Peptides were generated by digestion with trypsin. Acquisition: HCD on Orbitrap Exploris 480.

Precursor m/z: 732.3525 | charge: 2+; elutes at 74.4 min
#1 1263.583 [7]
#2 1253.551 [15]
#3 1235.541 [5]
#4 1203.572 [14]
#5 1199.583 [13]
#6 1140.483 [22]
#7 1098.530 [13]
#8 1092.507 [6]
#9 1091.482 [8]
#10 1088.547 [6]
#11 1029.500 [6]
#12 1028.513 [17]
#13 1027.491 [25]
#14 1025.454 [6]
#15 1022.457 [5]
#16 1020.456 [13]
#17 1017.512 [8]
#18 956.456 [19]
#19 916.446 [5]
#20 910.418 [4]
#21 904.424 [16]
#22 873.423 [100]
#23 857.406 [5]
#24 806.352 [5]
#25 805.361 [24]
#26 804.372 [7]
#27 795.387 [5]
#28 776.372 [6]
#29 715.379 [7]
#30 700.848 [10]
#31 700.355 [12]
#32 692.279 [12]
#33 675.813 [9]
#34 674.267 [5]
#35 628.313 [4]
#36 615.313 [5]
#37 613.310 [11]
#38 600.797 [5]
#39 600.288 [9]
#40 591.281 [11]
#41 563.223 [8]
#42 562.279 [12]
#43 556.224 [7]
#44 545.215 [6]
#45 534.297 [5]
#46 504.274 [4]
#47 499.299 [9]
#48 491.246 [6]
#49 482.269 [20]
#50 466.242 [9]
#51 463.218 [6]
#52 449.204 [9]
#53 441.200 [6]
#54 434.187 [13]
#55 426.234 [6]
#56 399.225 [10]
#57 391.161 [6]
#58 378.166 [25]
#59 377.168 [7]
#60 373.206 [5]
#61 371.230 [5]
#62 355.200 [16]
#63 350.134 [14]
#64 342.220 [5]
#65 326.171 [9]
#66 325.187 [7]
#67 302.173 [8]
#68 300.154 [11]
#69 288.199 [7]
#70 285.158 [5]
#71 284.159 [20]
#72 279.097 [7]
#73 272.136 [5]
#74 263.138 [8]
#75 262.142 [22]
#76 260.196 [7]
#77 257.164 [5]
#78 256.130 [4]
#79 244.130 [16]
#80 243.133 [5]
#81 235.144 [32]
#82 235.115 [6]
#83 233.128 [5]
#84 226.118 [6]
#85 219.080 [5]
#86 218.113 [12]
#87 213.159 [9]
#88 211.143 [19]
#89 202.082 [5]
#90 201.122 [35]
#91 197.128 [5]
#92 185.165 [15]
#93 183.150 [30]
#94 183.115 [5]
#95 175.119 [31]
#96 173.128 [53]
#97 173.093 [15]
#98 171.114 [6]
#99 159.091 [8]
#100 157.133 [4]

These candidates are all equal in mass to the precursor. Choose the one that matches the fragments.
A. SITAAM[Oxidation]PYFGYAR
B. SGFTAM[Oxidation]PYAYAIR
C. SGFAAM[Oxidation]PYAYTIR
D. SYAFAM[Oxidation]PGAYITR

A
Matched b and y ions per candidate: 12 for A, 2 for B, 2 for C and 1 for D.

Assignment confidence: 99%
Matched peaks:
873.423: y7+
173.128: a2+
201.122: b2+
175.119: y1+
284.159: b3-H2O+
956.456: y8-CH4SO+
355.200: b4-H2O+
244.130: int TAA
1199.583: y11-CH4SO+
1020.456: y8+
1098.530: y10-CH4SO+
700.355: precursor-CH4SO++
613.310: y5+
591.281: b6+
466.242: y4+
302.173: b3+
1091.482: y9+
1263.583: y11+
391.161: int TAAM[Oxidation]
226.118: int TAA-H2O
776.372: y6+
426.234: b5-H2O+
373.206: b4+
183.115: b2-H2O+